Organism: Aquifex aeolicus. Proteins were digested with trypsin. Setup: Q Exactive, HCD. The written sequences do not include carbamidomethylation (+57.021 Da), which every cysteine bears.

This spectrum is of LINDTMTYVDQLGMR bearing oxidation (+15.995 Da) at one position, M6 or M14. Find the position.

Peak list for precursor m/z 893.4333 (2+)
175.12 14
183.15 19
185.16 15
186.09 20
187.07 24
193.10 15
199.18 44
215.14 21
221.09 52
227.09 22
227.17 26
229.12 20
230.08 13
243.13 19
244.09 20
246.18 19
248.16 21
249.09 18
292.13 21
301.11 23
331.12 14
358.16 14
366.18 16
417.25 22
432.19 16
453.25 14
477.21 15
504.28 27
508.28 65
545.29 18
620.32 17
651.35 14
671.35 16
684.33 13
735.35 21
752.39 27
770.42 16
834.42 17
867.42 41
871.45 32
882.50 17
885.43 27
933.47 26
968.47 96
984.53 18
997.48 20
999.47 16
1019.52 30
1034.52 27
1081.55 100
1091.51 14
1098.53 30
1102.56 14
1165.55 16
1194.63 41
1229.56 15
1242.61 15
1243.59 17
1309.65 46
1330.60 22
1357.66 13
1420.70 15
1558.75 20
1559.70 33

Localization to M14 is in line with y6 at 735.35, y8 at 997.48 and y9 at 1098.53; localization to M6 is not. M14 is the site: LINDTMTYVDQLGM[Oxidation]R.

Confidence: 99%
Peak labels:
199.18  a2
1559.70  y13
1098.53  y9
1034.52  y9-CH4SO
227.17  b2
1330.60  y11
735.35  y6
997.48  y8
620.32  y5
834.42  y7
770.42  y7-CH4SO
671.35  y6-CH4SO
1229.56  y10
175.12  y1